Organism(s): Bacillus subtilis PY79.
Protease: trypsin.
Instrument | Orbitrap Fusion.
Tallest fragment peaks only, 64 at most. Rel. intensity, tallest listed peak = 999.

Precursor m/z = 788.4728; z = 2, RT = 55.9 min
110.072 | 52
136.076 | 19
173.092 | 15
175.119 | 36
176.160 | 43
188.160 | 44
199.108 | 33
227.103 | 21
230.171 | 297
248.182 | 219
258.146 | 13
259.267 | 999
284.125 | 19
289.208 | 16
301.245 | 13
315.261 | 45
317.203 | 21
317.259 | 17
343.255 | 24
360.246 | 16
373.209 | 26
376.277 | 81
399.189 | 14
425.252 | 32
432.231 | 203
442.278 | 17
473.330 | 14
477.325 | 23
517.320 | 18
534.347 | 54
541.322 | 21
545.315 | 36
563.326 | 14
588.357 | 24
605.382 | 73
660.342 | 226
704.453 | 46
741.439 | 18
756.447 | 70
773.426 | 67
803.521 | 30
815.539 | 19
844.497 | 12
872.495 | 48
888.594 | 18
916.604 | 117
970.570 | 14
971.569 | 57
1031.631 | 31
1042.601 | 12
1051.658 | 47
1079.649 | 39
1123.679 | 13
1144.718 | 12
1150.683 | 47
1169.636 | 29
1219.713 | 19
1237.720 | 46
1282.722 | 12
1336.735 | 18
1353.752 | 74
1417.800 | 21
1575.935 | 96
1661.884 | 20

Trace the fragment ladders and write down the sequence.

The neutral mass of the precursor (m/z 788.4728, 2+) is 1574.931 Da.

y ladder (C-terminus first), start = water + proton (19.018):
y1 376.277: +357.259 = K(+229.16)
y2 477.325: +101.048 = T
y3 534.347: +57.022 = G
y4 605.382: +71.035 = A
y5 704.453: +99.071 = V
y6 803.521: +99.068 = V
y7 916.604: +113.083 = L/I
y8 1031.631: +115.027 = tentatively D
y9 1144.718: +113.087 = L/I
Difference between MH+ and the last y ion: 431.22 = a gap that fits D + S, after taking off the terminal +229.16 (order open)

b ions read from the N-terminal end; the starting point is a proton (1.007):
b1 317.203: +316.196 = S with the terminal +229.16
b2 432.231: +115.028 = D
b3 545.315: +113.084 = L/I
b4 660.342: +115.027 = tentatively D
b5 773.426: +113.084 = L/I
b6 872.495: +99.069 = V
b7 971.569: +99.074 = V
b8 1042.601: +71.032 = A
Subtracting water and the last b ion from MH+: 515.33 = a gap, left open

Partial sequence: (tmt)-SDL(115.027 Da)LVVAGTK(tmt). Any L could be I.

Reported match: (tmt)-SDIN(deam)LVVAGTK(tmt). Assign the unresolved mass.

Gap 115.027 -> N(deam) (115.027)
Calculated mass 1574.929 Da; observed 1574.931 Da.

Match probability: 99%
Peaks accounted for: intact tag (230.171); a1 (289.208); b1 (317.203); y1 (376.277); b2 (432.231); y2 (477.325); a3 (517.320); y3 (534.347); b3 (545.315); y4-NH3 (588.357); y4 (605.382); b4 (660.342); y5 (704.453); b5 (773.426); y6 (803.521); a6 (844.497); b6 (872.495); y7 (916.604); b7 (971.569); y8 (1031.631); b8 (1042.601); y9 (1144.718); prec (1575.935)